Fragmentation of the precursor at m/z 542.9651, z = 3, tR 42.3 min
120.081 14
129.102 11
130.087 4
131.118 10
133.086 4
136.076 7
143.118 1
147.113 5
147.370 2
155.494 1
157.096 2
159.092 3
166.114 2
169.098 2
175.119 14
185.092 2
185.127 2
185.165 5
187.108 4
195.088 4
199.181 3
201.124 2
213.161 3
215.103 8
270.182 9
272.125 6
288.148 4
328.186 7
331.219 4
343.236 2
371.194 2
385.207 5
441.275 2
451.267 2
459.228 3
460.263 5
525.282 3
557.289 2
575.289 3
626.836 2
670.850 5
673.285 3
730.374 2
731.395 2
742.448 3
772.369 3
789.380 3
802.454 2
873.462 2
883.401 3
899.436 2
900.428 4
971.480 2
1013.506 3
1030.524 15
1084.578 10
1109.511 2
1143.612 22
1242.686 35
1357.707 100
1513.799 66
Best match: LK(+27.99)DVLLQVDDERR
Confidence: 0.85
Other possibilities: anything else [0.15]
Molecular formula: C69H119N21O24
Precursor mass error: -0.1 ppm
Cleavages seen: 11 of 12
Protein match: Myosin-9 (MYH9, P35579)
Taxon: Homo sapiens
Fragment ions: 1357.707 = y11 | 1513.799 = y12 | 1242.686 = y10 | 1143.612 = y9 | 1030.524 = y8 | 175.119 = y1 | 270.182 = b2 | 215.103 = int(DV) | 328.186 = int(DVL) | 272.125 = int(K(+27.99)D) | 385.207 = b3 | 460.263 = y3 | 670.850 = y11-17^2 | 185.165 = int(VL-28) | 900.428 = y7-17 | 187.108 = int(DV-28) | 288.148 = y4^2 | 331.219 = y2 | 789.380 = y6 | 772.369 = y6-17 | 673.285 = y5-17 | 575.289 = y4 | 1013.506 = y8-17 | 459.228 = y7^2 | 213.161 = int(VL) | 166.114 = y2^2 | 371.194 = int(K(+27.99)DV) | 899.436 = y7-18

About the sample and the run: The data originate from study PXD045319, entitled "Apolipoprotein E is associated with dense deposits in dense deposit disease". Organism of origin: Homo sapiens. The protein sample was treated with trypsin for digestion.